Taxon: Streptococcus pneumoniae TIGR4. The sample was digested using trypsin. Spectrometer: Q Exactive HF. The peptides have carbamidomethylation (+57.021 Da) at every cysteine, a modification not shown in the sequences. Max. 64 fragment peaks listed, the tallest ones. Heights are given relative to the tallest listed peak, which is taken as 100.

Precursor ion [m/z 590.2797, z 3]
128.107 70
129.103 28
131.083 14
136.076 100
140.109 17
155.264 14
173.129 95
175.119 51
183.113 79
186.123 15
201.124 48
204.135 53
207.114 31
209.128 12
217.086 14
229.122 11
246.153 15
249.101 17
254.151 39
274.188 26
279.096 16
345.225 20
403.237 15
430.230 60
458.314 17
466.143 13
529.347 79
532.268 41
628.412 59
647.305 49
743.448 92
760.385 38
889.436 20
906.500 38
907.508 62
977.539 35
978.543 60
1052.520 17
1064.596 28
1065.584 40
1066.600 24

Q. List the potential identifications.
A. {"SISEQTAYEIDEEVR": "99%"}

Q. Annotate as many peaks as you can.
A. 136.076 = immonium Y, 173.129 = a2, 175.119 = y1, 183.113 = b2-H2O, 201.124 = b2, 274.188 = y2, 403.237 = y3, 532.268 = y4, 647.305 = y5, 760.385 = y6, 889.436 = y7
Another precursor seems to contribute: LSAYDVAIVAR (2+), giving 345.225 = y3, 529.347 = y5, 628.412 = y6, 743.448 = y7, 906.500 = y8, 977.539 = y9